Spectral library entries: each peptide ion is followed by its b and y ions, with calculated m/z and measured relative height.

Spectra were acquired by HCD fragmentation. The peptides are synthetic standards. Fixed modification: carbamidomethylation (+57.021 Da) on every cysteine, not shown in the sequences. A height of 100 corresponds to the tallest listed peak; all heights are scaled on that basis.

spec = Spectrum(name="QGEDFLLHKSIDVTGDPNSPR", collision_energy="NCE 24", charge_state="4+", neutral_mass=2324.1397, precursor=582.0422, ions={175.119: (1, "y1"), 186.087: (1, "b2"), 272.172: (5, "y2"), 285.653: (100, "y5 2+"), 315.130: (1, "b3"), 343.167: (8, "y6 2+"), 359.204: (11, "y3"), 371.678: (3, "y7 2+"), 422.201: (11, "y8 2+"), 430.157: (1, "b4"), 461.902: (1, "b12 3+"), 471.736: (1, "y9 2+"), 473.247: (16, "y4"), 494.924: (2, "b13 3+"), 508.258: (1, "y14 3+"), 528.607: (6, "b14 3+"), 545.953: (1, "y15 3+"), 547.614: (2, "b15 3+"), 570.299: (99, "y5"), 578.293: (13, "b10 2+"), 585.956: (26, "b16 3+"), 618.307: (1, "b17 3+"), 632.671: (1, "y17 3+"), 634.835: (1, "b11 2+"), 656.322: (1, "b18 3+"), 671.013: (1, "y18 3+"), 685.326: (12, "y6"), 685.332: (12, "b19 3+"), 690.309: (2, "b6"), 692.349: (5, "b12 2+"), 693.355: (2, "y13 2+"), 733.034: (2, "y20 3+"), 741.883: (8, "b13 2+"), 742.348: (38, "y7"), 761.884: (3, "y14 2+"), 792.407: (4, "b14 2+"), 803.393: (3, "b7"), 818.426: (2, "y15 2+"), 820.918: (4, "b15 2+"), 843.396: (10, "y8"), 878.431: (19, "b16 2+"), 940.452: (1, "b8"), 942.464: (1, "y9"), 1057.491: (1, "y10")})

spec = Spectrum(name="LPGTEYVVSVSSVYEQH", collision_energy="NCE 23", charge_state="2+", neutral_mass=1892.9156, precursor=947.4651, ions={156.077: (82, "y1"), 211.144: (11, "b2"), 268.166: (6, "b3"), 284.135: (27, "y2"), 369.213: (15, "b4"), 413.178: (29, "y3"), 498.256: (35, "b5"), 576.241: (54, "y4"), 661.319: (28, "b6"), 675.310: (10, "y5"), 760.388: (64, "b7"), 762.342: (26, "y6"), 849.374: (82, "y7"), 859.456: (69, "b8"), 890.923: (93, "y16 2+"), 1035.474: (100, "y9"), 1045.556: (22, "b10"), 1132.589: (7, "b11"), 1134.543: (74, "y10"), 1219.620: (2, "b12"), 1233.611: (26, "y11"), 1318.689: (8, "b13"), 1396.674: (23, "y12"), 1481.752: (4, "b14"), 1525.717: (9, "y13"), 1610.795: (6, "b15"), 1683.786: (8, "y15"), 1738.853: (8, "b16")})

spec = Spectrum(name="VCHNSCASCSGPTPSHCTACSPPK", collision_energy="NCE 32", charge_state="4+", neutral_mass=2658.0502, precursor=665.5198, ions={147.113: (3, "y1"), 171.113: (8, "y3 2+"), 244.166: (14, "y2"), 260.106: (3, "b2"), 341.218: (60, "y3"), 379.639: (7, "b6 2+"), 397.165: (8, "b3"), 415.158: (10, "b7 2+"), 428.250: (10, "y4"), 458.674: (8, "b8 2+"), 480.552: (9, "y13 3+"), 511.208: (10, "b4"), 529.231: (14, "y9 2+"), 538.689: (2, "b9 2+"), 572.747: (7, "y10 2+"), 581.913: (3, "y16 3+"), 588.281: (6, "y5"), 598.240: (14, "b5"), 621.274: (100, "y11 2+"), 659.318: (7, "y6"), 671.798: (13, "y12 2+"), 720.324: (34, "y13 2+"), 748.835: (68, "y14 2+"), 758.271: (15, "b6"), 760.366: (9, "y7"), 792.351: (95, "y15 2+"), 829.308: (22, "b7"), 872.366: (36, "y16 2+"), 915.882: (22, "y17 2+"), 920.396: (15, "y8"), 951.401: (4, "y18 2+"), 1057.455: (9, "y9"), 1076.371: (2, "b9"), 1144.487: (6, "y10"), 1241.540: (26, "y11"), 1342.588: (3, "y12")})

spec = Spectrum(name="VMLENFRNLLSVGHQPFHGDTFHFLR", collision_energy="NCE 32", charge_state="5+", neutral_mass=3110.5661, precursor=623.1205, ions={175.119: (31, "y1"), 231.116: (100, "b2"), 286.669: (24, "y4 2+"), 288.203: (8, "y2"), 344.200: (11, "b3"), 360.203: (6, "y5 2+"), 410.727: (13, "y6 2+"), 435.271: (26, "y3"), 458.563: (6, "y11 3+"), 496.751: (24, "y8 2+"), 502.753: (7, "b8 2+"), 546.936: (33, "y13 3+"), 565.281: (48, "y9 2+"), 565.943: (24, "y14 3+"), 572.330: (33, "y4"), 598.966: (22, "y15 3+"), 615.837: (39, "b10 2+"), 627.976: (51, "y16 3+"), 638.815: (14, "y10 2+"), 665.671: (13, "y17 3+"), 687.341: (99, "y11 2+"), 703.366: (7, "y18 3+"), 719.399: (14, "y5"), 737.398: (7, "b13 2+"), 741.380: (6, "y19 3+"), 751.370: (12, "y12 2+"), 819.900: (22, "y13 2+"), 842.436: (9, "y21 3+"), 848.411: (54, "y14 2+"), 880.451: (25, "y22 3+"), 897.945: (14, "y15 2+"), 923.465: (33, "y23 3+"), 935.473: (13, "y7"), 941.461: (49, "y16 2+"), 961.160: (9, "y24 3+"), 992.495: (32, "y8"), 1129.554: (9, "y9"), 1373.675: (23, "y11")})

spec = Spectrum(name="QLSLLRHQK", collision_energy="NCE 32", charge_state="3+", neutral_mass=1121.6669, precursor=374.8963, ions={147.113: (54, "y1"), 242.150: (2, "b2"), 275.171: (13, "y2"), 284.669: (6, "y4 2+"), 341.211: (37, "y5 2+"), 397.753: (32, "y6 2+"), 412.230: (14, "y3"), 424.759: (11, "b7 2+"), 441.269: (100, "y7 2+"), 442.266: (4, "b4"), 488.788: (17, "b8 2+"), 497.811: (6, "y8 2+"), 568.331: (21, "y4"), 681.415: (44, "y5"), 794.500: (6, "y6"), 848.510: (2, "b7"), 881.532: (7, "y7")})

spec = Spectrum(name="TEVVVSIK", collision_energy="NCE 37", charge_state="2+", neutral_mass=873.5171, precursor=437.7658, ions={147.113: (56, "y1"), 231.098: (100, "b2"), 260.197: (31, "y2"), 273.186: (1, "y5 2+"), 330.166: (11, "b3"), 347.229: (73, "y3"), 429.234: (2, "b4"), 446.297: (48, "y4"), 545.366: (32, "y5"), 644.434: (33, "y6"), 773.477: (3, "y7")})